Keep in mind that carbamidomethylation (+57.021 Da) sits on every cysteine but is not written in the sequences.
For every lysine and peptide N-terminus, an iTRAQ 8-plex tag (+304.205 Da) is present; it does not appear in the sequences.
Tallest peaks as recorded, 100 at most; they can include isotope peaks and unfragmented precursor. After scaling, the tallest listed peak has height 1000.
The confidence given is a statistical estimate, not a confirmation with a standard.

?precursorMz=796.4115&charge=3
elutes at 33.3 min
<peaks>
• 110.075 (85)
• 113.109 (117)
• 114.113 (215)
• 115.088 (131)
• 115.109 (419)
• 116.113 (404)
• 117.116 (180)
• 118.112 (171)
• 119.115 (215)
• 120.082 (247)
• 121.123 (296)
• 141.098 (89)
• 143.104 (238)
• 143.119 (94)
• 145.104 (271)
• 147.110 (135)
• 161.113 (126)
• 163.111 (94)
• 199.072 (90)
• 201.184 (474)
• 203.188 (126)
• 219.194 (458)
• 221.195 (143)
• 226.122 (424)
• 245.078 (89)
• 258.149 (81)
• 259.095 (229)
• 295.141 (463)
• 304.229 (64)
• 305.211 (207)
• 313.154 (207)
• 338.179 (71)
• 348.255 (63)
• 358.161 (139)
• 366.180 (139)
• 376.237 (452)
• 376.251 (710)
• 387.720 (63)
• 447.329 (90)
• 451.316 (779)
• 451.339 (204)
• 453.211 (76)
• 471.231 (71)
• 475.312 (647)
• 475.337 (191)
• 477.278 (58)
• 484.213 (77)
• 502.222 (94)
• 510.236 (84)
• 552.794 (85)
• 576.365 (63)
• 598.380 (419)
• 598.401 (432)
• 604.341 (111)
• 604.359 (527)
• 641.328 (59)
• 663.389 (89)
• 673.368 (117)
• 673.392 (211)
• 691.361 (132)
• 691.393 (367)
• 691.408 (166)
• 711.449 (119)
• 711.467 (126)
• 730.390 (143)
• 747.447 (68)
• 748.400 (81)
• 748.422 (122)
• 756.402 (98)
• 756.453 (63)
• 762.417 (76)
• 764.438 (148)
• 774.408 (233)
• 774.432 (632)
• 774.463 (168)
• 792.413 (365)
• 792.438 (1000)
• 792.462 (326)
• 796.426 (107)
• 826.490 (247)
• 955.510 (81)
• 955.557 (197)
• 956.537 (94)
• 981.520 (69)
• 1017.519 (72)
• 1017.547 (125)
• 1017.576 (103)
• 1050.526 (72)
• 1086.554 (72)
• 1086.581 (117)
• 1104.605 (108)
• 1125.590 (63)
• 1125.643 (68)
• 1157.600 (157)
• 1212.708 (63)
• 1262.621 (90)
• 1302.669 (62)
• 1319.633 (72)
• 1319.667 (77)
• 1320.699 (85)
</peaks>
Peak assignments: 113.109 [tag reporter] | 114.113 [tag reporter] | 115.109 [tag reporter] | 116.113 [tag reporter] | 117.116 [tag reporter] | 118.112 [tag reporter] | 119.115 [tag reporter] | 121.123 [tag reporter] | 226.122 [internal PQ] | 245.078 [internal ED] | 295.141 [internal PQS-H2O] | 305.211 [tag ion] | 313.154 [internal PQS] | 348.255 [a1] | 358.161 [internal IED] | 376.251 [b1] | 447.329 [a2] | 451.316 [y1] | 475.312 [b2] | 576.365 [a3] | 598.380 [y2] | 604.359 [b3] | 663.389 [a4] | 673.392 [b4-H2O] | 691.393 [b4] | 711.467 [y3] | 764.438 [a5] | 774.432 [b5-H2O] | 792.438 [b5] | 796.426 [precursor 3+] | 826.490 [y4] | 955.557 [y5] | 1017.547 [b7] | 1086.581 [b8-H2O] | 1104.605 [b8] | 1125.643 [y7] | 1157.600 [b9-H2O] | 1262.621 [b10] | 1302.669 [b11-NH3] | 1319.667 [b11]
Sequence: AVESTPQSASGIEDLFK
P(correct): 99%
Modified residues: only the fixed ones
Chemical formula: C91[13C]14H171N25[15N]2O35
Monoisotopic mass: 2386.2841 Da
Error: -29.9 ppm
Intensity explained: 56%
Cleavages seen: 14 of 16
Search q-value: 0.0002
Observed mass: 2386.213 Da
Order not fixed by the main ion series: P6-Q7, A9-S10

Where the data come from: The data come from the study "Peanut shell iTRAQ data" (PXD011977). Derived from Arachis hypogaea. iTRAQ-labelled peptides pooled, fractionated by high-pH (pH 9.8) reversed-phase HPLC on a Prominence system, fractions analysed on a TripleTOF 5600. Protein digestion was performed with trypsin. The data come from TripleTOF 5600.